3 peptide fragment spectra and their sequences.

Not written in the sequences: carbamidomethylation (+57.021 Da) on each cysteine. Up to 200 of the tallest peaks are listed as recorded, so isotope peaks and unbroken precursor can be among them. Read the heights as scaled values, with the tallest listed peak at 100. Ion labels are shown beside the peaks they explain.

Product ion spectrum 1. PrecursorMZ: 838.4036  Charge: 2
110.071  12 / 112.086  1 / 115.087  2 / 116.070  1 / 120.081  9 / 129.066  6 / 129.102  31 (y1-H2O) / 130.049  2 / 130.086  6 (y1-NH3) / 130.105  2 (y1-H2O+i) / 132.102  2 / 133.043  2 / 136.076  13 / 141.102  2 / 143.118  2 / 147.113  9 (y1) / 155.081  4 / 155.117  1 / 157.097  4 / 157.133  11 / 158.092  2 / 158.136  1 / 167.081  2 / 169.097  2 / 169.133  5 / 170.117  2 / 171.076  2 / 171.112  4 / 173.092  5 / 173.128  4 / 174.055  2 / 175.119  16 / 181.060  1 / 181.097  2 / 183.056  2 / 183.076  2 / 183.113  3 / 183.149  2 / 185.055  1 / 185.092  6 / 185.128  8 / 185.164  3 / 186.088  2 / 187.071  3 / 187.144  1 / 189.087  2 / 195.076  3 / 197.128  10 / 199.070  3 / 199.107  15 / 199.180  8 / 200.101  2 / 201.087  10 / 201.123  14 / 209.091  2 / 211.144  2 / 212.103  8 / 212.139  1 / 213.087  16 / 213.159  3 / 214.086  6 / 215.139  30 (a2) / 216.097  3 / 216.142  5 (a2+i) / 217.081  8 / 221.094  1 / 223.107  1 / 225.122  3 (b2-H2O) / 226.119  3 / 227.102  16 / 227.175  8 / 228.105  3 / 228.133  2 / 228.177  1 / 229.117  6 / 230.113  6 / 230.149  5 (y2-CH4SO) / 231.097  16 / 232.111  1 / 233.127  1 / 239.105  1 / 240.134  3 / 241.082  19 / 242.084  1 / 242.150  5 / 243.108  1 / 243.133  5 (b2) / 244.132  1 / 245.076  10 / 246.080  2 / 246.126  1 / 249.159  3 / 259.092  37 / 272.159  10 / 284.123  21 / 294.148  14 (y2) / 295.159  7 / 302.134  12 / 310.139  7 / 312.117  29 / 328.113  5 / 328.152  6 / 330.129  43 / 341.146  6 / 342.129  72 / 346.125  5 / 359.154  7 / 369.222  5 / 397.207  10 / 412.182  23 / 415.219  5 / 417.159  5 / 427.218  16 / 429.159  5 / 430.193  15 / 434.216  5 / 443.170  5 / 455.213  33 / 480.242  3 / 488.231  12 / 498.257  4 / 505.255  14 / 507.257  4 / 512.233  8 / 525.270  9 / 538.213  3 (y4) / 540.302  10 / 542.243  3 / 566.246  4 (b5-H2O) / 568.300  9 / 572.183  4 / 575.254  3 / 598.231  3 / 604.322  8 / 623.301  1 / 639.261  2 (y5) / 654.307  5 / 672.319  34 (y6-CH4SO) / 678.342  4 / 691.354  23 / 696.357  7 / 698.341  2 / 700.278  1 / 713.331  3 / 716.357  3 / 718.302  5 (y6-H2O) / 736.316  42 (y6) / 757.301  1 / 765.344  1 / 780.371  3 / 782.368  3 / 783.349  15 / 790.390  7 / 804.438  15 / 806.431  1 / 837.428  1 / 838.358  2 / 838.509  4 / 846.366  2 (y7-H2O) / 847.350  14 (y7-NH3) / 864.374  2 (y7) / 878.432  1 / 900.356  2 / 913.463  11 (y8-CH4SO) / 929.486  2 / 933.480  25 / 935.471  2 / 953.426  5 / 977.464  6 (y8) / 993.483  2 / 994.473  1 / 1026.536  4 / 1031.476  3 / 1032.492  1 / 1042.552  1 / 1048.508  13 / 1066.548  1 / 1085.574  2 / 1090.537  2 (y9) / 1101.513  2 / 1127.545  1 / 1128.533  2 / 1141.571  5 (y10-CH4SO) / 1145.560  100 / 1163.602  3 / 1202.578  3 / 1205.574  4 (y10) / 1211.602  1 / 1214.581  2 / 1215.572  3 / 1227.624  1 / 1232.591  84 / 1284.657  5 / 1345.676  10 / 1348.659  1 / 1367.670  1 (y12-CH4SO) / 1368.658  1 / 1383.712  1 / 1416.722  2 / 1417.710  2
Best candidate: EIPEDLLQPTEDM[Oxidation]K as its M+2 isotope (probable)
Modifications: oxidation on M13

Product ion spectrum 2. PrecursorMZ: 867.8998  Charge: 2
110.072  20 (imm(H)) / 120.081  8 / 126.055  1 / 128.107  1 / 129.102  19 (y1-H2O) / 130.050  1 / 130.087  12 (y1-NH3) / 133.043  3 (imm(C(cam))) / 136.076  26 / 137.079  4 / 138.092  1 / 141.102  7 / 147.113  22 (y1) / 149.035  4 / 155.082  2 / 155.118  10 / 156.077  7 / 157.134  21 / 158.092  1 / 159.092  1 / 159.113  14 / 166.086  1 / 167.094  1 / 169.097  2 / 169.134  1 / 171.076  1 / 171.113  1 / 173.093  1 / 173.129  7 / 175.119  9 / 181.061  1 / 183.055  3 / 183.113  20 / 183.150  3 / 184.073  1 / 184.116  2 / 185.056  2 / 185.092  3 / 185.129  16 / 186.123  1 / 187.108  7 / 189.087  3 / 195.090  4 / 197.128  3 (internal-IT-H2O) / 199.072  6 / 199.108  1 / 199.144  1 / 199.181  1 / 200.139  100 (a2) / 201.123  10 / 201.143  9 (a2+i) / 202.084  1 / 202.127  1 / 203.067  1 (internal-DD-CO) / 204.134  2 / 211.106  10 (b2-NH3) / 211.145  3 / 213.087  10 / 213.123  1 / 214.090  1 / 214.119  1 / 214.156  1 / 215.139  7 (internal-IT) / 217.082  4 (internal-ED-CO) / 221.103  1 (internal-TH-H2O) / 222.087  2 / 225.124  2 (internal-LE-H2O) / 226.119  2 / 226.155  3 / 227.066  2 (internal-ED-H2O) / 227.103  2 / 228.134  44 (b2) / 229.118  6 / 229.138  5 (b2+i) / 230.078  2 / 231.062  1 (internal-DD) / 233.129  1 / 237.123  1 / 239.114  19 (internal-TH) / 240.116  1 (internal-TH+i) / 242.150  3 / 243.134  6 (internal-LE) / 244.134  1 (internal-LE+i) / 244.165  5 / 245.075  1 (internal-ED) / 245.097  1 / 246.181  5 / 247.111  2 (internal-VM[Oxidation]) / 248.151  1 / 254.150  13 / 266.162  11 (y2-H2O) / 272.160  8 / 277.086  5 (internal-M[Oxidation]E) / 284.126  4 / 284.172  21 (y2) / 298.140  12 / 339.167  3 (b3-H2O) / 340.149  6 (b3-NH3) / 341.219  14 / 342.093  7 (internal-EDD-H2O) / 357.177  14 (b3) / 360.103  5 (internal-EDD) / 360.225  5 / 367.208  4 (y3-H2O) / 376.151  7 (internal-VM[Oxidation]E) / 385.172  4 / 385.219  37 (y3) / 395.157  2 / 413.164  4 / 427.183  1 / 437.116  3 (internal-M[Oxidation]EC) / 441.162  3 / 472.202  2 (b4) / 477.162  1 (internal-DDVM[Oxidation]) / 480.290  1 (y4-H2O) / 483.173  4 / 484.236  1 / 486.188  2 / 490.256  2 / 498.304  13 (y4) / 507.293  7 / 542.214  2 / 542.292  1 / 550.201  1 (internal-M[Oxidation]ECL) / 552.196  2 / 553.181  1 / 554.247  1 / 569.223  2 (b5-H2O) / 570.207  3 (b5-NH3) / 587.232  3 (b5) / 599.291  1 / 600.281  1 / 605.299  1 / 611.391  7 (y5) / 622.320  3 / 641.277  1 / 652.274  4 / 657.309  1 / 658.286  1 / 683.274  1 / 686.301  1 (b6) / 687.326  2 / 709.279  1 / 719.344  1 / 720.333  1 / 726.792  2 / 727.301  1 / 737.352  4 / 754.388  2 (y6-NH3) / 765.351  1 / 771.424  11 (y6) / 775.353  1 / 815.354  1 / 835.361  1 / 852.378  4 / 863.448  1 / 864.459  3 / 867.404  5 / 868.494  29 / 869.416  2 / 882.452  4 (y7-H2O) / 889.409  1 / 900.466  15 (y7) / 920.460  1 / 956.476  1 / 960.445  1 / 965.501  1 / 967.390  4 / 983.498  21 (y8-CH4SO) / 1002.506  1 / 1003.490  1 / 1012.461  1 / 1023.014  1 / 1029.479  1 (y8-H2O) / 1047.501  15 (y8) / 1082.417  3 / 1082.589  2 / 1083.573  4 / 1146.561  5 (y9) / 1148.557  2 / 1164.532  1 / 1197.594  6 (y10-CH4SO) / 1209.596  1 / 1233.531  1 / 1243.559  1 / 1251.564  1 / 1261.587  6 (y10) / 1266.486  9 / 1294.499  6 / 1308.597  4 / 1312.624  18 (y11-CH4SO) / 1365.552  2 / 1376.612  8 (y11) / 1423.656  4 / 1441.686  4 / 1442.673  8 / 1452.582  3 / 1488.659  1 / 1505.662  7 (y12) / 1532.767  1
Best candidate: NLEDDVM[Oxidation]ECLITHK as its M+2 isotope (confident)
Modifications: oxidation on M7

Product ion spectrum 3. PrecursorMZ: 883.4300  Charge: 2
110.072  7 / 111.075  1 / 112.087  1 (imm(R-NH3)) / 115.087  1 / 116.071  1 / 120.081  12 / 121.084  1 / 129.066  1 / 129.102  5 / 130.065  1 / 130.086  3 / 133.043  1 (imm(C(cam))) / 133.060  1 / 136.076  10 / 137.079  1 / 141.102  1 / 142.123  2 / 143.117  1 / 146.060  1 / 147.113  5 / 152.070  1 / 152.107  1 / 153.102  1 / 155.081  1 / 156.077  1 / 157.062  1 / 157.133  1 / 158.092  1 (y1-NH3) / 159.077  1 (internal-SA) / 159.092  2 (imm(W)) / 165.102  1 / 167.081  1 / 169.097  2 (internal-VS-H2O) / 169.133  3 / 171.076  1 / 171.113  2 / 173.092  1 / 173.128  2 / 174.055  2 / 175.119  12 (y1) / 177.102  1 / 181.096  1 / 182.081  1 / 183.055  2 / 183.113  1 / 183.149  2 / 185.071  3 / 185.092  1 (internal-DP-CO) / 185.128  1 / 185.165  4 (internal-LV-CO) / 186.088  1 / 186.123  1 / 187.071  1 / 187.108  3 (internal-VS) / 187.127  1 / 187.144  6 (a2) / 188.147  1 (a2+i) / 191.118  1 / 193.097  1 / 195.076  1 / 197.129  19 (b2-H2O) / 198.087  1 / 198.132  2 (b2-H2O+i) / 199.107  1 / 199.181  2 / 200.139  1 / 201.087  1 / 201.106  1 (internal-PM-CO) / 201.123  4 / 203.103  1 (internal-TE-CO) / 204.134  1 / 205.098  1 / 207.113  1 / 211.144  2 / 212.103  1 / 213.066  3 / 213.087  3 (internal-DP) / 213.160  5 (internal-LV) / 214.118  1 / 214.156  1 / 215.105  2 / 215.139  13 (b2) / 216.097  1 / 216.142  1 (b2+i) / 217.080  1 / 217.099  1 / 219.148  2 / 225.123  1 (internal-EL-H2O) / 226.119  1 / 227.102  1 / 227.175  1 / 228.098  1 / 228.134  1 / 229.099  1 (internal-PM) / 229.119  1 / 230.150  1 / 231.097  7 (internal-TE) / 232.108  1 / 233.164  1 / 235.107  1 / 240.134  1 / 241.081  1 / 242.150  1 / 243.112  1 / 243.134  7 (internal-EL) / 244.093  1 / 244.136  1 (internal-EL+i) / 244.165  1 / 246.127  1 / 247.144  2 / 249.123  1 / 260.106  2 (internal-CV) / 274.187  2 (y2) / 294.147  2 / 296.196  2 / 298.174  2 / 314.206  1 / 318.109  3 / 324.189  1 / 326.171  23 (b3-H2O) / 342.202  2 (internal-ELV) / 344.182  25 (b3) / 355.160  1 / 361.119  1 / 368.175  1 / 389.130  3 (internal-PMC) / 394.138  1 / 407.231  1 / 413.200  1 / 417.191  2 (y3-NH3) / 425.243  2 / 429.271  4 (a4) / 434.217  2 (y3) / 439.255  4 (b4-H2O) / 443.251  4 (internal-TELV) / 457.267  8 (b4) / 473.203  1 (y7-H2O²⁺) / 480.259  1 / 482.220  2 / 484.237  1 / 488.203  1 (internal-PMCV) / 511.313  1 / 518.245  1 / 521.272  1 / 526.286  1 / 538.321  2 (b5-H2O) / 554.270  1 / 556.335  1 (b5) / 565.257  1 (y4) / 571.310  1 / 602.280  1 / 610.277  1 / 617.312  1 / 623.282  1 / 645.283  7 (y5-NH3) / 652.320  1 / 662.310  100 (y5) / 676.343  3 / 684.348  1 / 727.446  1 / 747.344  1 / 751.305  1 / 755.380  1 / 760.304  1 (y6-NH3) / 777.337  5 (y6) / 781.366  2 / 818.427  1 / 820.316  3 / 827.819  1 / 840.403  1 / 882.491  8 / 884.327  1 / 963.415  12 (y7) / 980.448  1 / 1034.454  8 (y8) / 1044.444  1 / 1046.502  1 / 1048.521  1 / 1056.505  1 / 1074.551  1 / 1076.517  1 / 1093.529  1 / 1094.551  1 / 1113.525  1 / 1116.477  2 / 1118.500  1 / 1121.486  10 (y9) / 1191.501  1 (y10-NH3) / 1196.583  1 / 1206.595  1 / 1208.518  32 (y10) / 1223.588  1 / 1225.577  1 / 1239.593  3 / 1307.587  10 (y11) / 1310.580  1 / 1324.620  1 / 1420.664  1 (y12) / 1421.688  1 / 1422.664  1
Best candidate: LTELVSSAWDPMCVR as its M+2 isotope (confident)
Modifications: only the fixed ones

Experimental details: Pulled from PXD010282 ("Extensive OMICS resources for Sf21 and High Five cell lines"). The study's record names Spodoptera frugiperda and Trichoplusia ni. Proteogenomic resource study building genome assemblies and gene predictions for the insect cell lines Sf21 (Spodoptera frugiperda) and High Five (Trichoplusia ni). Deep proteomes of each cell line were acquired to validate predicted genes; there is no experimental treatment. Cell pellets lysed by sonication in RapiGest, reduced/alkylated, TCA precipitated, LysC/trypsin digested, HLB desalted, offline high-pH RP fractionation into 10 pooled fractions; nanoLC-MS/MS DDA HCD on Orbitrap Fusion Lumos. Digestion: trypsin. Processing: isotope clusters collapsed and converted to charge 1; other peaks left as measured.